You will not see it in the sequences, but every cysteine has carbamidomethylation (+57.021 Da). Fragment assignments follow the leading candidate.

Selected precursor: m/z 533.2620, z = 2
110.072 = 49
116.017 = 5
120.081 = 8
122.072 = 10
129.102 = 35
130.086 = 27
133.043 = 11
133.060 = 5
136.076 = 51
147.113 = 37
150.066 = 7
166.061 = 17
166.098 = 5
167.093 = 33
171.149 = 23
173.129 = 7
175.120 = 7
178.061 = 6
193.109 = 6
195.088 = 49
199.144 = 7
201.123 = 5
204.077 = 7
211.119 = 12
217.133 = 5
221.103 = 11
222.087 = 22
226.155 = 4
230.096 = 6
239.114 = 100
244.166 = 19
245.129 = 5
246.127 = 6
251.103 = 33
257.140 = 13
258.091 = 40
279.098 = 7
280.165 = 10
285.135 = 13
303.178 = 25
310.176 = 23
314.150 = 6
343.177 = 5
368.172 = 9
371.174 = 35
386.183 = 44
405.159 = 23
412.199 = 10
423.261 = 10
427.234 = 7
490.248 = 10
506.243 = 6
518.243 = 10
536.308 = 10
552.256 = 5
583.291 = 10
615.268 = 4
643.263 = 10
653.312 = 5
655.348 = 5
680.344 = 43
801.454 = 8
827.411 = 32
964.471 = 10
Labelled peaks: {"147.113": "y1", "310.176": "y2", "423.261": "y3", "583.291": "y4", "680.344": "y5", "827.411": "y6", "964.471": "y7", "239.114": "b2", "386.183": "b3", "643.263": "b5", "129.102": "y1-18", "130.086": "y1-17", "221.103": "b2-18", "368.172": "b3-18", "211.119": "a2", "615.268": "a5", "217.133": "internal FP-28", "230.096": "internal PC-28", "245.129": "internal FP", "257.140": "internal HF-28", "258.091": "internal PC", "285.135": "internal HF", "371.174": "internal PCI", "405.159": "internal FPC", "518.243": "internal FPCI", "110.072": "immonium H", "120.081": "immonium F", "133.043": "immonium C(cam)", "136.076": "immonium Y"}
Shortlist: {"THFPCIYK": "99%"}
Chemical formula: C50H72N12O12S | Error: -1.8 ppm | Matched intensity: 63% | Cleavages seen: 7 of 7 | Precursor neutral mass: 1064.509 Da | Order not fixed by the main ion series: none

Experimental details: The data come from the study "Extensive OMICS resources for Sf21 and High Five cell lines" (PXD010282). The study's record names Spodoptera frugiperda and Trichoplusia ni. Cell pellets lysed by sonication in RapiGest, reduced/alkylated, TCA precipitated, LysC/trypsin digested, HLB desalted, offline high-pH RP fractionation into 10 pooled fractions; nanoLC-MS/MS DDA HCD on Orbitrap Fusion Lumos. The sample: strain: Sf21; material: cells; extract: tryptic peptides, high pH reversed-phase prefractionated; method: MaxQuant Andromeda peak list, HCD FTMS. Cleavage enzyme: trypsin. Multiply charged fragments may be listed at their singly charged m/z, since the data were charge-deconvoluted.